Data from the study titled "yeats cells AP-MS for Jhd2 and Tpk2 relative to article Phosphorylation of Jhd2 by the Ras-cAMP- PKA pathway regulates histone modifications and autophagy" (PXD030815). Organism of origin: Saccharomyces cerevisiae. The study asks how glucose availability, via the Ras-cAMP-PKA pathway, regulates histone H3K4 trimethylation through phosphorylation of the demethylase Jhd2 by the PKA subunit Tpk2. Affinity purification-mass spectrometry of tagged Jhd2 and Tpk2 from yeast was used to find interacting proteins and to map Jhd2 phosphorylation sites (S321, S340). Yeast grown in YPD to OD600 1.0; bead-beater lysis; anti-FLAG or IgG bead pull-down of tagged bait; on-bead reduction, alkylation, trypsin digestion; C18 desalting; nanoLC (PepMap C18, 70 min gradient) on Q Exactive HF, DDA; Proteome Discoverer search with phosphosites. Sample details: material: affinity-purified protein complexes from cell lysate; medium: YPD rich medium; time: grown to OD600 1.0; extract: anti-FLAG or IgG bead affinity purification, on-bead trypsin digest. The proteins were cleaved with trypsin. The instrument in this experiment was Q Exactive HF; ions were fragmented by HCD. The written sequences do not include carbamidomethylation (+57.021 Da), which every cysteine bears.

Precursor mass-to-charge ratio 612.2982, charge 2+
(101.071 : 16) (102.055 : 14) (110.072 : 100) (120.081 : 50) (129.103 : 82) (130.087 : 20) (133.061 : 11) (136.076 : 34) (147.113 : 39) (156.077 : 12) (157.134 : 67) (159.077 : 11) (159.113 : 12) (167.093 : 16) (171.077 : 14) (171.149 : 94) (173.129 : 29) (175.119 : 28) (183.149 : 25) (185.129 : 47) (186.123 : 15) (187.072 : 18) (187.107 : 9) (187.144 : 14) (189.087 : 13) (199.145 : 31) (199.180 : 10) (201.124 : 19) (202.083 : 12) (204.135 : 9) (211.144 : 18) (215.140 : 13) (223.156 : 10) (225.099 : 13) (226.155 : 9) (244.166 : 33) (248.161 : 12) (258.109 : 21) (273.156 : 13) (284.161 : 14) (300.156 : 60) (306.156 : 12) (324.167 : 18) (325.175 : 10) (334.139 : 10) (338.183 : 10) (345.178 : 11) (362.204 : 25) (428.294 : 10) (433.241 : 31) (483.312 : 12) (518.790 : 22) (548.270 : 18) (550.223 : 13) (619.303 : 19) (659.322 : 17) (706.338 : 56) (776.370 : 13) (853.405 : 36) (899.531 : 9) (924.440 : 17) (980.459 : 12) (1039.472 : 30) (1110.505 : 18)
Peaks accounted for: 147.113 [y1+ +K], 248.161 [y2+ +T], 362.204 [y3+ +N], 433.241 [y4+ +A], 548.270 [y5+ +D], 619.303 [y6+ +A], 706.338 [y7+ +S], 853.405 [y8+ +F], 924.440 [y9+ +A], 1039.472 [y10+ +D], 1110.505 [y11+ +A], 185.129 [b2+ +IA], 300.156 [b3+ +D], 129.103 [y1-H2O+], 130.087 [y1-NH3+], 345.178 [y3-NH3+], 157.134 [a2+], 258.109 [int. ADA], 334.139 [int. DAF], 120.081 [imm F]
Rank 1: IADAFSADANTK (confidence 99%)
Modifications: none
Formula: C52H82N14O20
Precursor error: -0.9 ppm
Share of listed intensity explained: 44%
Species: Saccharomyces cerevisiae
Observed mass: 1222.582 Da
Peptide ends: one end was not made by the enzyme